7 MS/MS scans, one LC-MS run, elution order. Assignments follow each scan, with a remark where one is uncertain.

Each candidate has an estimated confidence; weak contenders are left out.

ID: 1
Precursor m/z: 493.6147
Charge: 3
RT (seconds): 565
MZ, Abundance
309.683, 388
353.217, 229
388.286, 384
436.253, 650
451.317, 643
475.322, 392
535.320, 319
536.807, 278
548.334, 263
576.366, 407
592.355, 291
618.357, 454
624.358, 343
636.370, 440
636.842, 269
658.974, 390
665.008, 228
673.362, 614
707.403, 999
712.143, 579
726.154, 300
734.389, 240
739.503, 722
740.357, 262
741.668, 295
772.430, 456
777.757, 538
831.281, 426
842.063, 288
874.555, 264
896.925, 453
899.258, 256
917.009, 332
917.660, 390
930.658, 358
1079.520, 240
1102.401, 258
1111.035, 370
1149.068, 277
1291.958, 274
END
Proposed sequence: [TMTpro]-MVTAVAS[Dehydrated]ALSSR (20%); [TMTpro]-MVTAVASALS[Dehydrated]SR (20%)
Localization is not certain.
Fragment assignments, assuming the first: 707.403 = b4 | 436.253 = b1 | 673.362 = y7 | 772.430 = y8 | 618.357 = b3-18 | 636.370 = b3 | 535.320 = b2

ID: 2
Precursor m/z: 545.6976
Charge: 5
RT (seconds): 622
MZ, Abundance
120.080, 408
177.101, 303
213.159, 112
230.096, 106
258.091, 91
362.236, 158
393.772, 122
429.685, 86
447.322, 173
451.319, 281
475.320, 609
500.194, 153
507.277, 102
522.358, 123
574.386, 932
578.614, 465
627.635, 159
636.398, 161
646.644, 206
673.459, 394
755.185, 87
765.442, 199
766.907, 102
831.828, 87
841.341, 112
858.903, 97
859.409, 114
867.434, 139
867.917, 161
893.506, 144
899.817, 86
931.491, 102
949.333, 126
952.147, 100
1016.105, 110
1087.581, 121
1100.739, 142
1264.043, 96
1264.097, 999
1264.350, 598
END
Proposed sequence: [TMTpro]-GLVVLGFPC[Carbamidomethyl]NQFGHQENAK[TMTpro] picked at isotope +1 (98%)
Elemental formula: C110[13C]14H193N29[15N]4O33S | Share of listed intensity explained: 61% | Backbone bonds with an ion: 13 of 18
Fragment assignments: 574.386 = b3 | 475.320 = b2 | 578.614 = y12^3 | 120.080 = imm(F) | 673.459 = b4 | 451.319 = y1 | 646.644 = y14^3 | 765.442 = y4 | 447.322 = a2 | 636.398 = y3 | 627.635 = y13^3 | 362.236 = b1 | 500.194 = int. PC[Carbamidomethyl]NQ | 893.506 = y5 | 867.434 = y12^2 | 522.358 = y2 | 1087.581 = y7 | 859.409 = y12-17^2+i | 213.159 = int. LV | 230.096 = int. PC[Carbamidomethyl]-28 | 507.277 = y6-17^2 | 858.903 = y12-17^2 | 258.091 = int. PC[Carbamidomethyl]

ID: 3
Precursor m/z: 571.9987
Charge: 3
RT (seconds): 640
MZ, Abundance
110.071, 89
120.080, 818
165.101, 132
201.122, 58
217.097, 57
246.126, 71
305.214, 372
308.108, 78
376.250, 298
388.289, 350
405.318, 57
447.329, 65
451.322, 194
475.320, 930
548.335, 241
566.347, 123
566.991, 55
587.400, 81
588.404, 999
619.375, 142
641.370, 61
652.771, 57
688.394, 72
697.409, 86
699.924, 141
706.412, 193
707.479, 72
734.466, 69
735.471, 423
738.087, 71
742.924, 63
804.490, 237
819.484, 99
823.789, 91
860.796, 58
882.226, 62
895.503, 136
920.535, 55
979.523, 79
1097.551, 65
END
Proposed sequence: [TMTpro]-AVIFC[Carbamidomethyl]LSAD[Dehydrated]K[TMTpro] (70%); [TMTpro]-AVIFC[Carbamidomethyl]LS[Dehydrated]ADK[TMTpro] (15%)
Localization is not certain.
Fragment assignments, assuming the first: 588.404 = b3 | 475.320 = b2 | 120.080 = imm(F) | 735.471 = b4 | 305.214 = whole tag | 376.250 = b1 | 548.335 = y2 | 451.322 = y1 | 706.412 = y4 | 619.375 = y3 | 895.503 = b5 | 819.484 = y5 | 979.523 = y6 | 308.108 = int. FC[Carbamidomethyl] | 688.394 = y4-18 | 707.479 = a4 | 447.329 = a2 | 201.122 = int. LS

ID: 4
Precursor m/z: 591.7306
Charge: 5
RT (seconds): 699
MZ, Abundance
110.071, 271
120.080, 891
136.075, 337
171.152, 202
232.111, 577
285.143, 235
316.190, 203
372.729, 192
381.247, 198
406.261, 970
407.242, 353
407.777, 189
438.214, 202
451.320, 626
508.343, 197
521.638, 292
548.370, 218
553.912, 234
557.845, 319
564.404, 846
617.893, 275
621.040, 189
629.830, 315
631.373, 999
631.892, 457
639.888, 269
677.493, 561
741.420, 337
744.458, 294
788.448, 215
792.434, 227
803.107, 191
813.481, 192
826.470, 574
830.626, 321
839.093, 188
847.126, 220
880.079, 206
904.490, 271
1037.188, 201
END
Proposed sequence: [TMTpro]-TPQIC[Carbamidomethyl]VVGSGPAGFYTAQHLLK[TMTpro] picked at isotope +2 (90%)
Elemental formula: C122[13C]14H216N30[15N]4O36S | Share of listed intensity explained: 49% | Backbone bonds with an ion: 10 of 21
Fragment assignments: 631.373 = b3 | 406.261 = b1 | 120.080 = imm(F) | 564.404 = y2 | 451.320 = y1 | 677.493 = y3 | 136.075 = imm(Y) | 741.420 = y10^2 | 557.845 = y7^2 | 744.458 = b4 | 110.071 = imm(H) | 904.490 = b5 | 407.777 = y4^2

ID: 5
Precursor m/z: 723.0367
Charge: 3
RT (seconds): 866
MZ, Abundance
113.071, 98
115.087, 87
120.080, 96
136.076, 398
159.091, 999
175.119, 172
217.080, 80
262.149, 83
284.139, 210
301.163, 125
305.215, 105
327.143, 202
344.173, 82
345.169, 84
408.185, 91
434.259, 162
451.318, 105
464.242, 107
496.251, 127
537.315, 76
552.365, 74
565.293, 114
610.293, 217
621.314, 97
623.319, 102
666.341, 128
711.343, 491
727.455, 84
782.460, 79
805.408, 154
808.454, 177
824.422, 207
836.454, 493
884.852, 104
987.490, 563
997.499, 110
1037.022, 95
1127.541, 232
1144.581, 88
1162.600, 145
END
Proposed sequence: [TMTpro]-EMTGIWRYLTNAYSR picked at isotope +2 (90%)
Elemental formula: C91[13C]7H150N24[15N]2O27S | Share of listed intensity explained: 63% | Backbone bonds with an ion: 11 of 14
Fragment assignments: 159.091 = imm(W) | 987.490 = y8 | 836.454 = b5 | 711.343 = y6 | 136.076 = imm(Y) | 610.293 = y5 | 824.422 = y7 | 808.454 = a5 | 175.119 = y1 | 434.259 = b1 | 666.341 = b3 | 496.251 = y4 | 565.293 = b2 | 305.215 = whole tag | 408.185 = y3-17 | 262.149 = y2

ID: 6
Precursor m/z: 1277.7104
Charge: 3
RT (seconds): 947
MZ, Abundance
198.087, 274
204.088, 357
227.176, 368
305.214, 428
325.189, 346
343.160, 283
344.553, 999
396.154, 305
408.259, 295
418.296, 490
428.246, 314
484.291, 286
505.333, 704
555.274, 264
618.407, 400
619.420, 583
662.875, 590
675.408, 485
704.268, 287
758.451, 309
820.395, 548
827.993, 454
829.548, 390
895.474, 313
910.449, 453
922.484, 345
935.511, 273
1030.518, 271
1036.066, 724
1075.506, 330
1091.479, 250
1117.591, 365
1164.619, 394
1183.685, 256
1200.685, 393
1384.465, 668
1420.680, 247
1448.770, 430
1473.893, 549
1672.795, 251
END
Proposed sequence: [TMTpro]-ISLPLPNFSSLNLRETN[Deamidated]LDSLPLVDTHSK[TMTpro] picked at isotope +1 (20%); [TMTpro]-ISLPLPN[Deamidated]FSSLNLRETNLDSLPLVDTHSK[TMTpro] picked at isotope +1 (20%); [TMTpro]-ISLPLPNFSSLN[Deamidated]LRETNLDSLPLVDTHSK[TMTpro] picked at isotope +1 (10%)
Fragment assignments, assuming the first: 505.333 = b2 | 1473.893 = b11 | 418.296 = b1 | 675.408 = y3 | 305.214 = whole tag | 618.407 = b3 | 1200.685 = y8 | 428.246 = int. SLNL | 758.451 = y4-18 | 1183.685 = y8-17

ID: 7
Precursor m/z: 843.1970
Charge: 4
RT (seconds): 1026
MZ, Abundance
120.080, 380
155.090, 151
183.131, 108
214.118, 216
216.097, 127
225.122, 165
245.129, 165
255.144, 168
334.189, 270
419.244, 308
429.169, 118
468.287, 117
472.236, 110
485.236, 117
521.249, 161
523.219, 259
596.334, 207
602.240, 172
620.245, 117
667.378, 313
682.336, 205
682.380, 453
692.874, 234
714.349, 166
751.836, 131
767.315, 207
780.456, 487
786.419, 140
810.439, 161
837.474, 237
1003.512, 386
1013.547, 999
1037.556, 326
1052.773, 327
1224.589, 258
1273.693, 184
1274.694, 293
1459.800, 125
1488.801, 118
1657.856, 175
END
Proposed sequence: [TMTpro]-YQALGAELNVLPFC[Carbamidomethyl]SQFIPMEIISAPR picked at isotope +1 (90%)
Elemental formula: C148[13C]7H243N35[15N]2O42S2 | Share of listed intensity explained: 53% | Backbone bonds with an ion: 8 of 26
Fragment assignments: 1013.547 = y9 | 780.456 = b4 | 1003.512 = y17^2 | 120.080 = imm(F) | 1037.556 = b7 | 667.378 = b3 | 1274.694 = y11+i | 837.474 = b5 | 214.118 = int. NV | 767.315 = int. PFC[Carbamidomethyl]SQF | 596.334 = b2 | 1273.693 = y11 | 255.144 = y2-17 | 245.129 = int. PF | 216.097 = int. SQ | 1459.800 = b11-17 | 620.245 = int. PFC[Carbamidomethyl]SQ

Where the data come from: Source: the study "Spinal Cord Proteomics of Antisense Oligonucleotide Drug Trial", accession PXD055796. The sample originates from Homo sapiens. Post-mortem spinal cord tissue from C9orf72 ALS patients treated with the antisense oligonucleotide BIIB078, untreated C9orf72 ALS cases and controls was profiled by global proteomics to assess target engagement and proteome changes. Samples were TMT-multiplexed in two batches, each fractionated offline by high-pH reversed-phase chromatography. Recorded for this sample: run type: fraction series; material: spinal cord tissue; extract: high-pH reversed-phase peptide fraction; fraction: 28. The protease here was trypsin. Instrument and fragmentation method: Orbitrap Astral, HCD.